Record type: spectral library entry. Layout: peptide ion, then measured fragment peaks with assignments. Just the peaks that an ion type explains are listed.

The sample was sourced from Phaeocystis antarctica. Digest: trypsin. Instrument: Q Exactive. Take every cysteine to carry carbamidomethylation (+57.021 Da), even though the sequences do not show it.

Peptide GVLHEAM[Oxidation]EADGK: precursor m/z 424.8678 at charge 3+
101.108	4	imm K
102.055	14	imm E
110.072	42	imm H
129.102	100	a2
130.086	14	y1-NH3
147.113	17	y1
157.098	8	b2
186.123	6	y2-H2O
187.108	7	y2-NH3
204.134	25	y2
223.155	6	internal LH-CO
251.150	16	internal LH
267.108	4	internal HE
319.162	8	y3
390.197	5	y4
502.210	6	y9++
519.241	4	y5
536.283	8	b5
ID confidence: almost certain, 99%

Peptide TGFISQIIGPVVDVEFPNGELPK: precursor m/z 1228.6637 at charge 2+
216.098	24	internal SQ
244.165	18	y2
306.145	51	b3
329.183	32	internal ISQ
357.250	8	y3
391.233	18	a4
398.166	15	internal PNGE
411.226	12	internal PVVD
419.229	26	b4
442.266	12	internal ISQI
506.262	10	b5
511.250	21	internal PNGEL
543.314	9	y5
616.308	31	b6-H2O
634.321	34	b6
719.407	11	a7
729.395	21	b7-H2O
730.383	16	b7-NH3
747.405	41	b7
754.410	86	y7
901.481	35	y8
1030.519	17	y9
1129.588	24	y10
1244.617	23	y11
1343.691	18	y12
1539.807	51	y14
1596.829	100	y15
1709.910	58	y16
1822.986	15	y17
ID confidence: almost certain, 99%

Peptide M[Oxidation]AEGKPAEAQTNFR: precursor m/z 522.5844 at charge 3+
155.081	62	b2-CH4SO
175.119	77	y1
191.085	61	a2
284.123	42	b3-CH4SO
501.250	33	precursor-CH4SO+++
537.278	84	y4
665.333	64	y5
674.330	47	y12++
736.372	69	y6
865.417	35	y7
1033.504	100	y9
ID confidence: almost certain, 99%

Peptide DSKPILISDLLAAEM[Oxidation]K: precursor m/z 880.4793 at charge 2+
129.102	100	y1-H2O
130.086	6	y1-NH3
147.113	13	y1
294.148	12	y2
313.151	11	b3-H2O
324.227	19	internal PIL
494.229	12	y4
565.263	8	y5
929.489	12	y9-CH4SO
993.492	21	y9
1042.578	9	y10-CH4SO
1106.570	12	y10
1219.667	19	y11
1429.794	27	y13
ID confidence: almost certain, 99%

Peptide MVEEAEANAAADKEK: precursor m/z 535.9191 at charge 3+
129.102	37	y1-H2O
130.086	9	y1-NH3
147.113	12	y1
173.092	10	internal EA-CO
183.076	6	internal EA-H2O
201.087	22	internal EA
201.123	19	internal VE-CO
203.121	100	a2
229.117	8	internal VE
231.097	9	internal EE-CO
231.116	22	b2
241.082	10	internal EE-H2O
258.145	7	y2-H2O
259.092	16	internal EE
276.156	6	y2
312.119	18	internal EEA-H2O
330.129	10	internal EEA
404.250	14	y3
459.242	6	y9++
519.274	10	y4
590.313	24	y5
661.350	22	y6
732.391	17	y7
846.431	21	y8
900.439	7	y9-NH3
917.470	18	y9
1046.509	7	y10
1117.549	11	y11
ID confidence: almost certain, 99%